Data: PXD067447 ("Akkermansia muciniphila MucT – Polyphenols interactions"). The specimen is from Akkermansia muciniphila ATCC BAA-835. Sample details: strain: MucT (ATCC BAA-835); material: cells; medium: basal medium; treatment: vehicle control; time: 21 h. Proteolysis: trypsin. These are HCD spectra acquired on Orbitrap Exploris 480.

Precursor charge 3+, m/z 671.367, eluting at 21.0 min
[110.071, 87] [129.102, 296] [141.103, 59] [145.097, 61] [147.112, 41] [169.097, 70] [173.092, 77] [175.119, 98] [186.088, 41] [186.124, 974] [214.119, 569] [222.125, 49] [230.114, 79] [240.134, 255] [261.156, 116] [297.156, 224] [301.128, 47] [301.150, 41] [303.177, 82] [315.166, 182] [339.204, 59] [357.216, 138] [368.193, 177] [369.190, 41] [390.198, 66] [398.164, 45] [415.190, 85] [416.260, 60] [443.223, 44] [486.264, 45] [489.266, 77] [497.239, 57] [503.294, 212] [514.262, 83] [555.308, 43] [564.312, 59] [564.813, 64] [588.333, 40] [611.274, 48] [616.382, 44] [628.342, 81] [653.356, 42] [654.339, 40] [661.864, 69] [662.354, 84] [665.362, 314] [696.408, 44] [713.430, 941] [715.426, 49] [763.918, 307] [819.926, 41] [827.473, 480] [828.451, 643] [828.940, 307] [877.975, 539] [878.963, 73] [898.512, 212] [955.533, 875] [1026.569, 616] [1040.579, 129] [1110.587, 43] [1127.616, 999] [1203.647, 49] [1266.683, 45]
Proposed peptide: EKVEGENARLNALVVEGGK
Estimated probability: 0.90
Modified residues: none | Formula: C85H146N26O30 | Intensity explained: 27% | Cleavages seen: 8 of 18 | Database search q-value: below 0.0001
Explained peaks:
- y(1)-H2O, 129.102
- y(1), 147.112
- y(2)-H2O, 186.124
- b(2)-H2O, 240.134
- y(3), 261.156
- b(3)-H2O, 339.204
- b(3), 357.216
- y(4), 390.198
- y(5), 489.266
- y(6), 588.333
- prec-H2O+++, 665.362
- y(15)++, 763.918
- y(16)-NH3++, 819.926
- y(17)++, 877.975
Further peaks fit a co-eluting peptide: NVTAGANPISLQR (2+, m/z 670.87): y(1) 175.119, b(2) 214.119, y(2) 303.177, b(3) 315.166, y(3) 416.260, b(5) 443.223, y(4) 503.294, b(6) 514.262, y(5) 616.382, y(6) 713.430, y(7) 827.473, y(8) 898.512, y(9) 955.533, y(10) 1026.569, y(11) 1127.616